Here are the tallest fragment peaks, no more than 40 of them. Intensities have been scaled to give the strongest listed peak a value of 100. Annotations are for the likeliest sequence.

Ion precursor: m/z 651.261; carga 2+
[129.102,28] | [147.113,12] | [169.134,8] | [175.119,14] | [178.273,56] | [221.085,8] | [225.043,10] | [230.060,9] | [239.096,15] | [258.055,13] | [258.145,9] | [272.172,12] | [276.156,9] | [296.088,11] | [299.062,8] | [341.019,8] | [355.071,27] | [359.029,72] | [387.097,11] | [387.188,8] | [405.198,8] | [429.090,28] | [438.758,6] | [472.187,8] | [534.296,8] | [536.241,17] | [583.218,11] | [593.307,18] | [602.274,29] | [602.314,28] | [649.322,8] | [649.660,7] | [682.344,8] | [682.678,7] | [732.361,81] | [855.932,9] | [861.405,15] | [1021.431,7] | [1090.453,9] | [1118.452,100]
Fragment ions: 732.361 y6; 602.274 parent-H3PO4++; 129.102 y1-H2O; 536.241 y4; 861.405 y7; 147.113 y1; 258.145 y2-H2O; 1090.453 y9-H3PO4; 276.156 y2; 472.187 b4-H3PO4; 405.198 y3; 387.188 y3-H2O; 1021.431 y8
ID: LS(ph)C(cam)EPVMEEK - 99%
Elemental formula: C50H85N12O22PS2
Calculated monoisotopic mass: 1300.5080 Da
Cleavages seen: 7 of 9
Measured neutral mass: 1300.507 Da

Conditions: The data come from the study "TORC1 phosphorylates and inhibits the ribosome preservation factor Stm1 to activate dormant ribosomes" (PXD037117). The study covers Saccharomyces cerevisiae and Homo sapiens. Recorded for this sample: extract: phosphopeptides (Fe(III)-IMAC enrichment). Source instrument: Orbitrap Fusion Lumos.